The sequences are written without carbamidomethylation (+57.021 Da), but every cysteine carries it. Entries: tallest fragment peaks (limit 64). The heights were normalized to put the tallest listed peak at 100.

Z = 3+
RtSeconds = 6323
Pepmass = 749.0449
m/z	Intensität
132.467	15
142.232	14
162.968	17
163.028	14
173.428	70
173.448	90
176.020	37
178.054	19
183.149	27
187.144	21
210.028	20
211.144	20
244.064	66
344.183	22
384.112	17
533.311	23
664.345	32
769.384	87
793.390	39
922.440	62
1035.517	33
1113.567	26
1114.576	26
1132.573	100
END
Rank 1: KANTPAADVSSAPLEEMASSLR (highly likely)
Molecular formula: C93H157N27O35S; Theoretical neutral mass: 2244.1056 Da; Backbone bonds with an ion: 7 of 21; From protein: Inactive serine protease 39 (Prss39, O70169); Position in protein: 311-332; Protein's organism: Mus musculus; Measured neutral mass: 2244.113 Da; Stretches of unproven order: K1-D8, V9-A12, A18-R22
Identified fragments: 533.311 y5, 664.345 y6 +M, 793.390 y7 +E, 922.440 y8 +E, 1035.517 y9 +L, 1132.573 y10 +P, 769.384 b8, 1113.567 b12, 1114.576 y10-18, 183.149 internal-PL-28, 211.144 internal-PL

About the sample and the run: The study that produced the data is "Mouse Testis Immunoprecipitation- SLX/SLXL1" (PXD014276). The sample is from Mus musculus. The sample: material: testis lysate; treatment: SLX/SLXL1 antibody immunoprecipitation. The digest was prepared with trypsin. How were the ions fragmented? By HCD.